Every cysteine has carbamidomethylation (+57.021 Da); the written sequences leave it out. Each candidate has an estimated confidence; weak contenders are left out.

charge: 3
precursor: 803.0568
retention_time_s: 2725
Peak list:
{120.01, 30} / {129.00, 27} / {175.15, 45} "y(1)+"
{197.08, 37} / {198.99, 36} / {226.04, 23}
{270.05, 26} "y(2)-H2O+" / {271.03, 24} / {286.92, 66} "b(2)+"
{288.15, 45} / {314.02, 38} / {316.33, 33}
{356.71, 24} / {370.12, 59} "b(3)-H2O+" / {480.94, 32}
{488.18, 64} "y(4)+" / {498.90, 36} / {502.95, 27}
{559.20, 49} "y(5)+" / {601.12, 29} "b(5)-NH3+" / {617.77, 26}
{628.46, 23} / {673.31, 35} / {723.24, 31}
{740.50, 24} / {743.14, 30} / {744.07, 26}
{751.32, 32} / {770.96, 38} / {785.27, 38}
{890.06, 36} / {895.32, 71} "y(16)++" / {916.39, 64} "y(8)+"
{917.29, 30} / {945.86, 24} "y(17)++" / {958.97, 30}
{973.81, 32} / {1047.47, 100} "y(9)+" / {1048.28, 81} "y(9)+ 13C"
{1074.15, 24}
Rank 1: [Acetyl]-MLTETPMASENIMDELASLIR, confident
PTMs: acetylation on the N-terminus | Error: +0.2 ppm | Cleavages seen: 8 of 20 | Source protein: Abelson interacting protein, isoform D (Abi, A0A0B4K774) | Species: Drosophila melanogaster | Precursor neutral mass: 2406.149 Da | Stretches of unproven order: M1-L2, T3-E4, P6-I12, D14-L16, S18-I20

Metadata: Species in the dataset: Drosophila melanogaster and Homo sapiens. Recorded for this sample: strain: S2. Peptides were produced with trypsin as the protease. Source instrument: Orbitrap Fusion. Fragment masses are of low resolution, good to about 0.5 m/z.